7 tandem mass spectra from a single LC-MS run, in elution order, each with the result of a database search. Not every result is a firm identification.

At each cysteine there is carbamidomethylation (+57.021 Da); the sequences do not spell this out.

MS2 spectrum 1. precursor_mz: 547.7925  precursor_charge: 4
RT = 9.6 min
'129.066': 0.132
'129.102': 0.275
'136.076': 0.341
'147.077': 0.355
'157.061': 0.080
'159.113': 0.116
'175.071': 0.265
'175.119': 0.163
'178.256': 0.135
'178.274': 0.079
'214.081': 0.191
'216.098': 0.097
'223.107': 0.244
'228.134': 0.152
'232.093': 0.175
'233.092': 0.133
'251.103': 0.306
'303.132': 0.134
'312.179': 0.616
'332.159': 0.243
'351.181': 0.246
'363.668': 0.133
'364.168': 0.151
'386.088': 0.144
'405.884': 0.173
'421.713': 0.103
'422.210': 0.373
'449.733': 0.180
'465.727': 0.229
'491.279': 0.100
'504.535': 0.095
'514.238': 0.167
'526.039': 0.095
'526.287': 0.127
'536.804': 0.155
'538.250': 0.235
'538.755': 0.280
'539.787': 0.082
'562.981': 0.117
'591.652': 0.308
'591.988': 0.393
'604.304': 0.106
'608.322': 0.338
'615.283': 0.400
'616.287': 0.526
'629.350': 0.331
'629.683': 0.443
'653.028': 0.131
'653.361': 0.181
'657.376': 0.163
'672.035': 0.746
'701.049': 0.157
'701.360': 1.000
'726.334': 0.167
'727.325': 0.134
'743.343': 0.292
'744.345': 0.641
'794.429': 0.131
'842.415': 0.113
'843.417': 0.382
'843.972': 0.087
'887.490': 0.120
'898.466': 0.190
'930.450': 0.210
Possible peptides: {"SSGALSVDKKPTSTKPSSSAPR": 0.90}
Fragment ions:
'129.066': 0.132 ?
'129.102': 0.275 ?
'136.076': 0.341 ?
'147.077': 0.355 a2+
'157.061': 0.080 b2-H2O+
'159.113': 0.116 ?
'175.071': 0.265 b2+
'175.119': 0.163 y1+
'178.256': 0.135 ?
'178.274': 0.079 ?
'214.081': 0.191 b3-H2O+
'216.098': 0.097 internal SGA
'223.107': 0.244 ?
'228.134': 0.152 ?
'232.093': 0.175 b3+
'233.092': 0.133 ?
'251.103': 0.306 ?
'303.132': 0.134 b4+
'312.179': 0.616 ?
'332.159': 0.243 ?
'351.181': 0.246 y7++
'363.668': 0.133 ?
'364.168': 0.151 ?
'386.088': 0.144 ?
'405.884': 0.173 y12+++
'421.713': 0.103 ?
'422.210': 0.373 ?
'449.733': 0.180 ?
'465.727': 0.229 ?
'491.279': 0.100 y14+++
'504.535': 0.095 ?
'514.238': 0.167 ?
'526.039': 0.095 y21++++
'526.287': 0.127 y21++++ M+1
'536.804': 0.155 ?
'538.250': 0.235 ?
'538.755': 0.280 ?
'539.787': 0.082 ?
'562.981': 0.117 ?
'591.652': 0.308 y17+++
'591.988': 0.393 y17+++ M+1
'604.304': 0.106 y6+
'608.322': 0.338 y12++
'615.283': 0.400 ?
'616.287': 0.526 ?
'629.350': 0.331 y18+++
'629.683': 0.443 y18+++ M+1
'653.028': 0.131 y19+++
'653.361': 0.181 y19+++ M+1
'657.376': 0.163 ?
'672.035': 0.746 y20+++
'701.049': 0.157 y21+++
'701.360': 1.000 y7+
'726.334': 0.167 ?
'727.325': 0.134 ?
'743.343': 0.292 ?
'744.345': 0.641 ?
'794.429': 0.131 ?
'842.415': 0.113 ?
'843.417': 0.382 ?
'843.972': 0.087 ?
'887.490': 0.120 ?
'898.466': 0.190 ?
'930.450': 0.210 ?
Likely interfering peptide: YSVQTSDHR, charge 2, m/z 546.75; its peaks: 251.103 b2+, 312.179 y2+, 514.238 y4+, 615.283 y5+, 743.343 y6+, 842.415 y7+

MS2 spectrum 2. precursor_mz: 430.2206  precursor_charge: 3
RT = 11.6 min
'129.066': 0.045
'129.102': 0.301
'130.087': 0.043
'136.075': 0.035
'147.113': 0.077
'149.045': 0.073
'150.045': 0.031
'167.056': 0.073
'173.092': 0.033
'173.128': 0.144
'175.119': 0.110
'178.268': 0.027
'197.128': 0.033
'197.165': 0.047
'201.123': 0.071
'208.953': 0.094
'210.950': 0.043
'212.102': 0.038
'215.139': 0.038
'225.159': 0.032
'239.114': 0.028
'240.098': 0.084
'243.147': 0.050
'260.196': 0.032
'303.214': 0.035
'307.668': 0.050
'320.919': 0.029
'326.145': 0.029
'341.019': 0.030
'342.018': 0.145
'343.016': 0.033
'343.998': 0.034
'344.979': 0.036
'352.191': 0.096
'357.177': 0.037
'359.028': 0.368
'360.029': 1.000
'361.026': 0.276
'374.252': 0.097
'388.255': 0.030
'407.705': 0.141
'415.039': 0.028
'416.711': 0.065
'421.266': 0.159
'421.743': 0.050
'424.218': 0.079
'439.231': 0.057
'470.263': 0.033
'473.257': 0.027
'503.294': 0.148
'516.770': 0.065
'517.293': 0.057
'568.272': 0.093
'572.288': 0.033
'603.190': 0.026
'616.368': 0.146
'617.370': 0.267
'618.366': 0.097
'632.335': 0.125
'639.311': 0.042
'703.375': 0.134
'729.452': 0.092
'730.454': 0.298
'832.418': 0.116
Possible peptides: {"QQSLEAEEAKR": 0.99}
Fragment ions:
'129.066': 0.045 ?
'129.102': 0.301 ?
'130.087': 0.043 ?
'136.075': 0.035 ?
'147.113': 0.077 ?
'149.045': 0.073 ?
'150.045': 0.031 ?
'167.056': 0.073 ?
'173.092': 0.033 ?
'173.128': 0.144 ?
'175.119': 0.110 y1+
'178.268': 0.027 ?
'197.128': 0.033 ?
'197.165': 0.047 ?
'201.123': 0.071 ?
'208.953': 0.094 ?
'210.950': 0.043 ?
'212.102': 0.038 ?
'215.139': 0.038 ?
'225.159': 0.032 ?
'239.114': 0.028 b2-H2O+
'240.098': 0.084 b2-NH3+
'243.147': 0.050 y4-H2O++
'260.196': 0.032 ?
'303.214': 0.035 y2+
'307.668': 0.050 y5-H2O++
'320.919': 0.029 ?
'326.145': 0.029 b3-H2O+
'341.019': 0.030 ?
'342.018': 0.145 ?
'343.016': 0.033 ?
'343.998': 0.034 ?
'344.979': 0.036 ?
'352.191': 0.096 y6++
'357.177': 0.037 ?
'359.028': 0.368 ?
'360.029': 1.000 ?
'361.026': 0.276 ?
'374.252': 0.097 y3+
'388.255': 0.030 ?
'407.705': 0.141 y7-H2O++
'415.039': 0.028 ?
'416.711': 0.065 y7++
'421.266': 0.159 ?
'421.743': 0.050 ?
'424.218': 0.079 precursor-H2O+++
'439.231': 0.057 b4-H2O+
'470.263': 0.033 ?
'473.257': 0.027 y8++
'503.294': 0.148 y4+
'516.770': 0.065 y9++
'517.293': 0.057 ?
'568.272': 0.093 b5-H2O+
'572.288': 0.033 y10-NH3++
'603.190': 0.026 ?
'616.368': 0.146 ?
'617.370': 0.267 ?
'618.366': 0.097 ?
'632.335': 0.125 y5+
'639.311': 0.042 b6-H2O+
'703.375': 0.134 y6+
'729.452': 0.092 ?
'730.454': 0.298 ?
'832.418': 0.116 y7+

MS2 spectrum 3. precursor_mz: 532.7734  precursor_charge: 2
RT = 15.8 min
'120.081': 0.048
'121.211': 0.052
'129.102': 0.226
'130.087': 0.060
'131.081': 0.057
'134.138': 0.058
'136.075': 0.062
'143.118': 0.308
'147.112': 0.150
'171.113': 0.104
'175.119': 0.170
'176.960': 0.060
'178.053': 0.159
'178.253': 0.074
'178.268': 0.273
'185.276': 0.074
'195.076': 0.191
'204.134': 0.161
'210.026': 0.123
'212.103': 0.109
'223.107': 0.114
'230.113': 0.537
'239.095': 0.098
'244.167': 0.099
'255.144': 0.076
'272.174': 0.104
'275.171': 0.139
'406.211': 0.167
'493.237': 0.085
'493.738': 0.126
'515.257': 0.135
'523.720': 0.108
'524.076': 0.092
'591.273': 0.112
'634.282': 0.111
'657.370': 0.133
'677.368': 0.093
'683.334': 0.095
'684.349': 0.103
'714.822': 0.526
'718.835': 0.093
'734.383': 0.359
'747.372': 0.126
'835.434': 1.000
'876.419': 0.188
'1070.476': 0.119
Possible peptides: {"TQTGGTIMAGK": 0.99}
Fragment ions:
'120.081': 0.048 ?
'121.211': 0.052 ?
'129.102': 0.226 y1-H2O+
'130.087': 0.060 y1-NH3+
'131.081': 0.057 ?
'134.138': 0.058 ?
'136.075': 0.062 ?
'143.118': 0.308 ?
'147.112': 0.150 y1+
'171.113': 0.104 ?
'175.119': 0.170 ?
'176.960': 0.060 ?
'178.053': 0.159 ?
'178.253': 0.074 ?
'178.268': 0.273 ?
'185.276': 0.074 ?
'195.076': 0.191 ?
'204.134': 0.161 y2+
'210.026': 0.123 ?
'212.103': 0.109 b2-H2O+
'223.107': 0.114 ?
'230.113': 0.537 b2+
'239.095': 0.098 ?
'244.167': 0.099 ?
'255.144': 0.076 ?
'272.174': 0.104 ?
'275.171': 0.139 y3+
'406.211': 0.167 y4+
'493.237': 0.085 ?
'493.738': 0.126 ?
'515.257': 0.135 ?
'523.720': 0.108 ?
'524.076': 0.092 ?
'591.273': 0.112 ?
'634.282': 0.111 ?
'657.370': 0.133 ?
'677.368': 0.093 y7+
'683.334': 0.095 ?
'684.349': 0.103 ?
'714.822': 0.526 ?
'718.835': 0.093 ?
'734.383': 0.359 y8+
'747.372': 0.126 ?
'835.434': 1.000 y9+
'876.419': 0.188 ?
'1070.476': 0.119 ?

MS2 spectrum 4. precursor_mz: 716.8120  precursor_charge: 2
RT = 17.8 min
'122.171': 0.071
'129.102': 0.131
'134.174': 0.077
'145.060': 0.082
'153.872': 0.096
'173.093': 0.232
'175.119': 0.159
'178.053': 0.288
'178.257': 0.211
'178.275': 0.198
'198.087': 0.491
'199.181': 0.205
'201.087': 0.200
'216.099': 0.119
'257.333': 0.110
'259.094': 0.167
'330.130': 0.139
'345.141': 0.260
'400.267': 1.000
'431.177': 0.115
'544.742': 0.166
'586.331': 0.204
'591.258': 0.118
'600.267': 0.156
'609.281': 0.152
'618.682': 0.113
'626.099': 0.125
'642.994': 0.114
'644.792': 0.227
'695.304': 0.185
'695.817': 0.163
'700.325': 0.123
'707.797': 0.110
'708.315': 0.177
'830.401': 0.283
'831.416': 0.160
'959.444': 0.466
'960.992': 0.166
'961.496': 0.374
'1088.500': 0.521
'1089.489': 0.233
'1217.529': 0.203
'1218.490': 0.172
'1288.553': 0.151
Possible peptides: {"QSEESPADDGELR": 0.90}
Fragment ions:
'122.171': 0.071 ?
'129.102': 0.131 ?
'134.174': 0.077 ?
'145.060': 0.082 ?
'153.872': 0.096 ?
'173.093': 0.232 ?
'175.119': 0.159 y1+
'178.053': 0.288 ?
'178.257': 0.211 ?
'178.275': 0.198 ?
'198.087': 0.491 b2-H2O+
'199.181': 0.205 ?
'201.087': 0.200 ?
'216.099': 0.119 b2+
'257.333': 0.110 ?
'259.094': 0.167 ?
'330.130': 0.139 ?
'345.141': 0.260 b3+
'400.267': 1.000 ?
'431.177': 0.115 ?
'544.742': 0.166 y10++
'586.331': 0.204 ?
'591.258': 0.118 ?
'600.267': 0.156 y11-H2O++
'609.281': 0.152 ?
'618.682': 0.113 ?
'626.099': 0.125 ?
'642.994': 0.114 ?
'644.792': 0.227 ?
'695.304': 0.185 ?
'695.817': 0.163 ?
'700.325': 0.123 ?
'707.797': 0.110 precursor-H2O++
'708.315': 0.177 ?
'830.401': 0.283 ?
'831.416': 0.160 ?
'959.444': 0.466 y9+
'960.992': 0.166 ?
'961.496': 0.374 ?
'1088.500': 0.521 y10+
'1089.489': 0.233 ?
'1217.529': 0.203 y11+
'1218.490': 0.172 ?
'1288.553': 0.151 ?

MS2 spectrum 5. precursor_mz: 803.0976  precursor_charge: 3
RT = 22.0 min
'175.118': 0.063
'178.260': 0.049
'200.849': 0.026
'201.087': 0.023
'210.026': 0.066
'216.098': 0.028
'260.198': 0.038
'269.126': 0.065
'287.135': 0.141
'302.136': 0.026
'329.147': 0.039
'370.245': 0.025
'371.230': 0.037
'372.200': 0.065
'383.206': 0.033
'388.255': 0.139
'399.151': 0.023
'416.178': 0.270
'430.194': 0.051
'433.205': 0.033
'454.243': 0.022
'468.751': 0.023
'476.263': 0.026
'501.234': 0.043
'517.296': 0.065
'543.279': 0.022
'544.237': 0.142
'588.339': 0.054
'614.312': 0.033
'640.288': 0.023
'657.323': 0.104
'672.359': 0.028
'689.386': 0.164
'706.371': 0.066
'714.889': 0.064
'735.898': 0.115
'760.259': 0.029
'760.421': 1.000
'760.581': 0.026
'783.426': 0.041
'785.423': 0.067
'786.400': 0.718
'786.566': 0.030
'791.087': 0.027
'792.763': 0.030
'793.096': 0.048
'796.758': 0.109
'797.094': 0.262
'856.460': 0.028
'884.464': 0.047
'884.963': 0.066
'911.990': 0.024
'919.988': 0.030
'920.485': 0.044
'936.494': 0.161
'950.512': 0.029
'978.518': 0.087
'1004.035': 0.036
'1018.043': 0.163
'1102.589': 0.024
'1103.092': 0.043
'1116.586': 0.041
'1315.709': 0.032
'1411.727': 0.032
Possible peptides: unidentified

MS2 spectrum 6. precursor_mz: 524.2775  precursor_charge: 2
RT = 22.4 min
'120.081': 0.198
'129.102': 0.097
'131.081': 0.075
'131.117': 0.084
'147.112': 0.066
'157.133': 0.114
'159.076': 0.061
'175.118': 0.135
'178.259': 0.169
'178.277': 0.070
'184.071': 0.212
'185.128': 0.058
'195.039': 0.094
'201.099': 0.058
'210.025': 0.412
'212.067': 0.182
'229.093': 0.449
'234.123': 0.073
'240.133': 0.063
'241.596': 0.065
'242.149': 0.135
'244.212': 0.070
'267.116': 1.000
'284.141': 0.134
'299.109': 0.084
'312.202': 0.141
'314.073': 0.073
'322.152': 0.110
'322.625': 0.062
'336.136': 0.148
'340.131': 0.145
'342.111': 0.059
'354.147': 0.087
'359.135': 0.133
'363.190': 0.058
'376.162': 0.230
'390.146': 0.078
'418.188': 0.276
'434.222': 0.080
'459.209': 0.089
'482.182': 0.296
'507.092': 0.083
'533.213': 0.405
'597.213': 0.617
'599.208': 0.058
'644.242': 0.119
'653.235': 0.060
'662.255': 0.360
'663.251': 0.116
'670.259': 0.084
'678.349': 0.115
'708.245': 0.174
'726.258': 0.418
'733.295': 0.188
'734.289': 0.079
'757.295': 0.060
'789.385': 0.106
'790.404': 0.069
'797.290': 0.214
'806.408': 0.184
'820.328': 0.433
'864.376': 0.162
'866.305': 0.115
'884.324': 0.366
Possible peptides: {"LQQMLASEK": 0.90}
Fragment ions:
'120.081': 0.198 ?
'129.102': 0.097 y1-H2O+
'131.081': 0.075 ?
'131.117': 0.084 ?
'147.112': 0.066 y1+
'157.133': 0.114 ?
'159.076': 0.061 ?
'175.118': 0.135 ?
'178.259': 0.169 ?
'178.277': 0.070 ?
'184.071': 0.212 ?
'185.128': 0.058 ?
'195.039': 0.094 ?
'201.099': 0.058 ?
'210.025': 0.412 ?
'212.067': 0.182 ?
'229.093': 0.449 ?
'234.123': 0.073 ?
'240.133': 0.063 ?
'241.596': 0.065 ?
'242.149': 0.135 b2+
'244.212': 0.070 ?
'267.116': 1.000 ?
'284.141': 0.134 ?
'299.109': 0.084 ?
'312.202': 0.141 ?
'314.073': 0.073 ?
'322.152': 0.110 ?
'322.625': 0.062 ?
'336.136': 0.148 ?
'340.131': 0.145 ?
'342.111': 0.059 ?
'354.147': 0.087 ?
'359.135': 0.133 ?
'363.190': 0.058 y3+
'376.162': 0.230 ?
'390.146': 0.078 ?
'418.188': 0.276 ?
'434.222': 0.080 y4+
'459.209': 0.089 ?
'482.182': 0.296 ?
'507.092': 0.083 ?
'533.213': 0.405 ?
'597.213': 0.617 ?
'599.208': 0.058 ?
'644.242': 0.119 ?
'653.235': 0.060 ?
'662.255': 0.360 ?
'663.251': 0.116 ?
'670.259': 0.084 ?
'678.349': 0.115 y6+
'708.245': 0.174 ?
'726.258': 0.418 ?
'733.295': 0.188 ?
'734.289': 0.079 ?
'757.295': 0.060 ?
'789.385': 0.106 y7-NH3+
'790.404': 0.069 ?
'797.290': 0.214 ?
'806.408': 0.184 y7+
'820.328': 0.433 ?
'864.376': 0.162 ?
'866.305': 0.115 ?
'884.324': 0.366 ?

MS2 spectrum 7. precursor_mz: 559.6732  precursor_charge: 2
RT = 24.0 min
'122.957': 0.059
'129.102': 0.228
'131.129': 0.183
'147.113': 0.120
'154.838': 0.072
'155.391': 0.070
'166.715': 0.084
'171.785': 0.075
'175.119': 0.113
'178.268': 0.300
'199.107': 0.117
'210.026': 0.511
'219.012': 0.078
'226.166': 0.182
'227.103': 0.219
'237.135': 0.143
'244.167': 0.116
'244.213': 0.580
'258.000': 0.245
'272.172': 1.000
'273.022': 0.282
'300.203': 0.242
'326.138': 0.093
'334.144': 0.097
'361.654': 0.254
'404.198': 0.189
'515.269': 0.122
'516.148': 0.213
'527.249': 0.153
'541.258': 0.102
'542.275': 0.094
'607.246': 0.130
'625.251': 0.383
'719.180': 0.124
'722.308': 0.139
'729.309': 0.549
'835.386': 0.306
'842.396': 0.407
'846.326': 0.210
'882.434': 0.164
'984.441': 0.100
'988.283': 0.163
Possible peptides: no peptide assigned

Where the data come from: Sample origin: Mus musculus. Sample details: material: brain; time: adult; extract: 80S ribosome (monosome) proteins. The proteins were cleaved with trypsin. Fragmentation was carried out by HCD, with Orbitrap Fusion Lumos as the instrument.